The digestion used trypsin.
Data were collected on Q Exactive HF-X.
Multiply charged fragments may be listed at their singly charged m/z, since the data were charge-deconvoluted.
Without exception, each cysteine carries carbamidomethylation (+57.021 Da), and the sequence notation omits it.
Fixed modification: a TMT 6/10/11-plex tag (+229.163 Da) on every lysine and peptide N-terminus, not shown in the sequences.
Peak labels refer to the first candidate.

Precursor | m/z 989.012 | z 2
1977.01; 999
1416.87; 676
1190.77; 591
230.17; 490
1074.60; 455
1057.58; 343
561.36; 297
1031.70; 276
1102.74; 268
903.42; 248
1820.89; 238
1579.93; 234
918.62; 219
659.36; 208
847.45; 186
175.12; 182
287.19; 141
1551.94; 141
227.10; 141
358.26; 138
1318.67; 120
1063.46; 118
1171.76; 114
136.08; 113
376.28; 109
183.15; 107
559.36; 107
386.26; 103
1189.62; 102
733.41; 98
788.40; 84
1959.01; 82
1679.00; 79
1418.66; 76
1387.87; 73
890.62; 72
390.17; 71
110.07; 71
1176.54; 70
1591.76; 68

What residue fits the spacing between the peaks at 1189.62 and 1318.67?
The distance between the peaks is 129.05, which fits the residue mass of glutamate (E), 129.04.

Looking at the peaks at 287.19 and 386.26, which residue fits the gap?
Difference 99.07, in line with valine (V) (residue mass 99.07).

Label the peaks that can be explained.
175.12 (y1); 230.17 (whole tag); 287.19 (b1); 358.26 (a2); 386.26 (b2); 559.36 (y5); 659.36 (b5); 788.40 (b6); 903.42 (b7); 1063.46 (b8); 1074.60 (y9); 1176.54 (b9); 1189.62 (y10); 1318.67 (y11); 1418.66 (b11); 1591.76 (y14); 1977.01 (prec)

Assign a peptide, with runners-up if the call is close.
GVGTDEN[Deamidated]CLIEILASR
ID confidence: 99%

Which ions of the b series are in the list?
b1, b2, b5, b6, b7, b8, b9 and b11.

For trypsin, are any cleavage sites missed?
No missed cleavages.

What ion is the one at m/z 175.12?
Peak m/z 175.12 -> y1: the last residue (R), charge 1+.